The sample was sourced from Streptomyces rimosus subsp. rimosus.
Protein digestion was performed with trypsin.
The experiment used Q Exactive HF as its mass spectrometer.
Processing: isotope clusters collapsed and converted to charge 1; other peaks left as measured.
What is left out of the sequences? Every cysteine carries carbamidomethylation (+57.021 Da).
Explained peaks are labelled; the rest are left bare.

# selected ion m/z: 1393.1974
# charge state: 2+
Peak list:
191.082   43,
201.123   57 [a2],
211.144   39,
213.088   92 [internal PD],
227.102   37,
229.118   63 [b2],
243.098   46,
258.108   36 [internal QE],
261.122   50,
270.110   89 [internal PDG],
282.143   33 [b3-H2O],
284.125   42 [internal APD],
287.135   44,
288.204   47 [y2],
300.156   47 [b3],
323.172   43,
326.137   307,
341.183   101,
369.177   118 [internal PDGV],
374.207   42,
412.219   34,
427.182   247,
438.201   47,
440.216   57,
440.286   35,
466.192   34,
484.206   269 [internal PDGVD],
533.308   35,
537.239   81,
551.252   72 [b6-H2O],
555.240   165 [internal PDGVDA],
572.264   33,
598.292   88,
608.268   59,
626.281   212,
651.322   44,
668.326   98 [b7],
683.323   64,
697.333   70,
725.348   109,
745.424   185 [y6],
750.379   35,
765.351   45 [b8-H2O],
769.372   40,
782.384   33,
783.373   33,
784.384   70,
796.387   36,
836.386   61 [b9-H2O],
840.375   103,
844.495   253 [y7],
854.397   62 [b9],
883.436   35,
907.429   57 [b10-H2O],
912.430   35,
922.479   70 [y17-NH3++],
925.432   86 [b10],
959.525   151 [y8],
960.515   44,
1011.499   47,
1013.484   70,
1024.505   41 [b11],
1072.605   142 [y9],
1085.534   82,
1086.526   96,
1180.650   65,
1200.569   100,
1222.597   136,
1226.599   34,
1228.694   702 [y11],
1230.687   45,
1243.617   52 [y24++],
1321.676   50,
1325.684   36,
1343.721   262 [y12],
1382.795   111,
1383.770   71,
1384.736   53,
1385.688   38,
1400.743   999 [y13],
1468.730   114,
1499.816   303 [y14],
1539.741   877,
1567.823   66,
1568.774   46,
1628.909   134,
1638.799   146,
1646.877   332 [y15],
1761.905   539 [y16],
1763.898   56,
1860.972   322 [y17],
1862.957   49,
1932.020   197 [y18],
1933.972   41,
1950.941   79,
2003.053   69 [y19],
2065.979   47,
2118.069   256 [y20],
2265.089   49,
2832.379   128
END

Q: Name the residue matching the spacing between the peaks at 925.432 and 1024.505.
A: The separation is 99.073, consistent with valine (V) at residue mass 99.068.

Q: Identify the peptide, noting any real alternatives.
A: {"EVAPDGVDAAVDFVGN(+0.98)GVIDVSQELLR": "very strong, 99%"}

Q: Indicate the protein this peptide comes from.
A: Zinc-type alcohol dehydrogenase-like protein (SRIMR7_07040, A0ABY3YWW4), residues 205 to 231.

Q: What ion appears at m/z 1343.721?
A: Ion: y12. m/z: 1343.721. Corresponds to the last 12 residues (NGVIDVSQELLR), charge 1+.